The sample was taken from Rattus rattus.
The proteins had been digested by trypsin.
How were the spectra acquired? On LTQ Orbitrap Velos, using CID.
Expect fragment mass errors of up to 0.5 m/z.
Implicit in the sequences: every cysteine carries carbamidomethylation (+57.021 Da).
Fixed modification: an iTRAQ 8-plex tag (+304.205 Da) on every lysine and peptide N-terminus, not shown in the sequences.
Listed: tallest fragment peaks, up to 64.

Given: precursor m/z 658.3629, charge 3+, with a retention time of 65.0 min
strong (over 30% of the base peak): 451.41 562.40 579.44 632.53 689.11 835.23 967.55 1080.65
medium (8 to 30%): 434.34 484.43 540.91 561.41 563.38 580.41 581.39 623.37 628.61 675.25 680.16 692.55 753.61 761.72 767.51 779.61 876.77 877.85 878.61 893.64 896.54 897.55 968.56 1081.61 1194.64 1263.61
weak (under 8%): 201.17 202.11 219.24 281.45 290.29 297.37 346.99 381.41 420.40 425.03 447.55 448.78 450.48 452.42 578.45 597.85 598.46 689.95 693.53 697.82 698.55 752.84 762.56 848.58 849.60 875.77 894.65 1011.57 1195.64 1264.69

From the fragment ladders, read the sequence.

A precursor at m/z 658.3629 with charge 3+ means a neutral mass of 1972.067 Da.

We read the y series from the C-terminus, starting from water plus a proton (19.018):
y1 451.41: +432.39 = K(+304.21)
y2 579.44: +128.03 = Q
y3 692.55: +113.11 = L/I
y4 779.61: +87.06 = S
y5 893.64: +114.03 = N
Delta (MH+ - last y): 1079.43 = a gap (residues unknown)

b series | from N-terminus | start H+ (1.007):
b1 434.34: +433.33 = E with the terminal +304.21
b? 767.51: +333.17 = a mass that would fit F + W, or M(+15.99) + W
b? 896.54: +129.03 = E
b? 967.55: +71.01 = A
b? 1080.65: +113.10 = L/I
b? 1194.64: +113.99 = N

Partial sequence: E<gap 333.17>EALNSLQK. Leu and Ile weigh the same, so both are written L.

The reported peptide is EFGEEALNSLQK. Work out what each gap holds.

The gap of 333.17 is FGE, calculated 333.132.
The whole peptide comes to 1972.073 Da, against 1972.067 measured.

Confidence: very high
Fragment annotation: 290.29 -> y2²⁺ | 346.99 -> y3²⁺ | 434.34 -> b1 | 447.55 -> y5²⁺ | 451.41 -> y1 | 452.42 -> y1 13C | 484.43 -> b6²⁺ | 540.91 -> b7²⁺ | 561.41 -> y2-H2O | 562.40 -> y2-NH3 | 579.44 -> y2 | 580.41 -> y2 13C | 597.85 -> b8²⁺ | 632.53 -> b9-H2O²⁺ | 689.11 -> b10-H2O²⁺ | 692.55 -> y3 | 693.53 -> y3 13C | 767.51 -> b4 | 779.61 -> y4 | 893.64 -> y5 | 894.65 -> y5 13C | 896.54 -> b5 | 897.55 -> b5 13C | 967.55 -> b6 | 968.56 -> b6 13C | 1080.65 -> b7 | 1081.61 -> b7 13C | 1194.64 -> b8 | 1195.64 -> b8 13C | 1263.61 -> b9-H2O